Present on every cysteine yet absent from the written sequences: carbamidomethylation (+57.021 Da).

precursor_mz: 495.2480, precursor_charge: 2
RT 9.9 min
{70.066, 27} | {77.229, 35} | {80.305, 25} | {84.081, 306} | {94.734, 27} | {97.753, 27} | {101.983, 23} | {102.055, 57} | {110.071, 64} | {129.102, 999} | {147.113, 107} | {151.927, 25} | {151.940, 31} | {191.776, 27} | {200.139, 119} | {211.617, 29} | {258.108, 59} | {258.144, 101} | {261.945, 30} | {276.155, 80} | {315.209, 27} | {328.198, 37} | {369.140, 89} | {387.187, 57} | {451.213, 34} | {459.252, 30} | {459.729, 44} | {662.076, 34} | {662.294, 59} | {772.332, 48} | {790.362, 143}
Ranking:
1) AKQEQEEK, 0.98
Molecular formula: C40H68N12O17
Calculated monoisotopic mass: 988.4825 Da
Share of listed intensity explained: 77%
Bonds covered: 5 of 7
Protein match: La ribonucleoprotein (SSB, A0A8C0TUD6)
Position in protein: 207-214
Taxon: Canis lupus
Precursor neutral mass: 988.481 Da
Peaks accounted for: 84.081 = K-NH3 immonium, 102.055 = E immonium, 129.102 = y1-H2O, 147.113 = y1, 200.139 = b2, 258.144 = y2-H2O, 276.155 = y2, 328.198 = b3, 387.187 = y3-H2O, 451.213 = y7-NH3^2, 459.729 = y7^2, 662.294 = y5, 790.362 = y6

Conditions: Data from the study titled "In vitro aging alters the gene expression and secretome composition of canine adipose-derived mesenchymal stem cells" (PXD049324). The sample under study is from Canis lupus familiaris. Experimental condition: strain: adipose-derived mesenchymal stem cells; material: secretome (conditioned culture medium); health: healthy donor; medium: serum-free DMEM low glucose, 48 h; extract: TCA/deoxycholate protein precipitation, trypsin digest. Peptides were generated by digestion with trypsin. Measured on Q Exactive Plus.